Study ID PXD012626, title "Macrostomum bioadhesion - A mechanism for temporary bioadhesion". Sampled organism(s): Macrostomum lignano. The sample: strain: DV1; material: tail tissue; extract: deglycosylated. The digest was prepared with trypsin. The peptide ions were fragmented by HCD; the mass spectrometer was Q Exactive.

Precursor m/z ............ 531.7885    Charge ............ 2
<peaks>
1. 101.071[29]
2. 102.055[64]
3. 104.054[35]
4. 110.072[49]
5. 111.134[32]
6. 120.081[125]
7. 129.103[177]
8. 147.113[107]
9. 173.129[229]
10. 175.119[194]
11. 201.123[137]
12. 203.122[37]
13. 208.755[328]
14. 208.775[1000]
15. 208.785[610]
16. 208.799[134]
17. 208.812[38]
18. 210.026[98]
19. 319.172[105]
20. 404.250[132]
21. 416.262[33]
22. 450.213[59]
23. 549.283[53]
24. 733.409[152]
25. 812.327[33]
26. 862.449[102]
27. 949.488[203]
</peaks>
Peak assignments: E immonium at 102.055; y(1)-H2O at 129.103; y(1) at 147.113; a(2) at 173.129; b(2) at 201.123; y(4) at 404.250; y(7) at 733.409; y(8) at 862.449; y(9) at 949.488
Proposed peptide: LSESLETGVK
Estimated confidence: 99%
Elemental formula: C45H79N11O18 | Theoretical neutral mass: 1061.5605 Da | Precursor mass error: +1.9 ppm | Bond coverage: 5 of 9 | Protein's organism: Macrostomum lignano | Measured neutral mass: 1061.562 Da | Order taken from the database: S4-E6, T7-V9